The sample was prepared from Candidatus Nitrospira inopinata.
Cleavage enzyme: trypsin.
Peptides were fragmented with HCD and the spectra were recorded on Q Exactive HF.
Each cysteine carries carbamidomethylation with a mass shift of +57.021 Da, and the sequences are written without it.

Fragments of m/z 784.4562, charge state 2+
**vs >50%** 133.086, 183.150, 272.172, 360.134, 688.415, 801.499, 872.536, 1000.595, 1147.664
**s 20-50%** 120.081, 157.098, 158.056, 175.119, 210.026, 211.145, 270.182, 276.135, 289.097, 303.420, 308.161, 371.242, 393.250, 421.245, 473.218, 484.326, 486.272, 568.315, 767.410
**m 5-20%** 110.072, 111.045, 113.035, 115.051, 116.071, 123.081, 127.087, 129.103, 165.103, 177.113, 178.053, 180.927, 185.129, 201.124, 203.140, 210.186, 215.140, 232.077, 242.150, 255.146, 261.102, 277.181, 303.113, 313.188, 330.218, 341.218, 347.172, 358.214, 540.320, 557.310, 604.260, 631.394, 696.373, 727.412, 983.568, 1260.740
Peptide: [-17.0265]-QVPIFQALGFLVPR
Confidence: 99%
Not ruled out: none
Mods: cyclisation to pyroglutamate on the N-terminus
Formula: C77H118N18O17
Bond coverage: 11 of 13
Taxon: Candidatus Nitrospira
Neutral mass: 1566.898 Da
Order not fixed by the main ion series: Q1-P3
Fragment annotation: 120.081 imm F, 175.119 y1, 183.150 int(PI-CO), 185.129 int(AL), 211.145 int(PI), 242.150 int(ALG), 255.146 y2-NH3, 272.172 y2, 276.135 int(FQ), 308.161 b3, 313.188 int(QAL), 347.172 int(FQA), 358.214 int(PIF), 371.242 y3, 393.250 a4, 421.245 b4, 484.326 y4, 486.272 int(PIFQ), 540.320 a5, 557.310 int(PIFQA), 568.315 b5, 631.394 y5, 688.415 y6, 696.373 b6, 767.410 b7, 801.499 y7, 872.536 y8, 983.568 y9-NH3, 1000.595 y9, 1147.664 y10, 1260.740 y11